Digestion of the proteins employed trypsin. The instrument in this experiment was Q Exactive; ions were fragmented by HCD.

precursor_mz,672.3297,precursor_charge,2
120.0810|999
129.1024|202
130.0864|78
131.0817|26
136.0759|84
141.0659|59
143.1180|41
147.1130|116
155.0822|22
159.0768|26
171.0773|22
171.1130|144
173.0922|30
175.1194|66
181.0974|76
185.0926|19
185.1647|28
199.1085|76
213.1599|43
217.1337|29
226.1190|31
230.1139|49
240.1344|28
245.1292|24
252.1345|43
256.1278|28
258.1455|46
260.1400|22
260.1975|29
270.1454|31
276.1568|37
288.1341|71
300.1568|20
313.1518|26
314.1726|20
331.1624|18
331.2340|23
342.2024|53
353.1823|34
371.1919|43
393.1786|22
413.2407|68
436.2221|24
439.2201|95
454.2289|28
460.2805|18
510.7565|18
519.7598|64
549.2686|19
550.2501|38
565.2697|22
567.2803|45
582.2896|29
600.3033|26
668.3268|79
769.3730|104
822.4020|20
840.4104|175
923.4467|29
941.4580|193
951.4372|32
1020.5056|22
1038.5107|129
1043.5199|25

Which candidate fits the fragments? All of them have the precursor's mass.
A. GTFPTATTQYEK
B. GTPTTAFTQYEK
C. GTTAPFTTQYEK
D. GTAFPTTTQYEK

A, which is GTFPTATTQYEK.

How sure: almost certain
Peaks accounted for: 147.1130 [y1+], 276.1568 [y2+], 439.2201 [y3+], 567.2803 [y4+], 668.3268 [y5+], 769.3730 [y6+], 840.4104 [y7+], 941.4580 [y8+], 1038.5107 [y9+], 519.7598 [y9++], 159.0768 [b2+], 129.1024 [y1-H2O+], 130.0864 [y1-NH3+], 258.1455 [y2-H2O+], 549.2686 [y4-H2O+], 550.2501 [y4-NH3+], 822.4020 [y7-H2O+], 923.4467 [y8-H2O+], 1020.5056 [y9-H2O+], 510.7565 [y9-H2O++], 141.0659 [b2-H2O+], 288.1341 [b3-H2O+], 131.0817 [a2+], 155.0822 [internal TA-H2O], 171.1130 [internal PT-CO], 173.0922 [internal TA], 181.0974 [internal PT-H2O], 199.1085 [internal PT], 217.1337 [internal FP-CO], 230.1139 [internal TQ], 245.1292 [internal FP], 252.1345 [internal PTA-H2O], 270.1454 [internal PTA], 313.1518 [internal TTQ-H2O], 331.1624 [internal TTQ], 371.1919 [internal PTAT], 393.1786 [internal TQY], 600.3033 [internal PTATTQ], 120.0810 [Imm-F], 136.0759 [Imm-Y]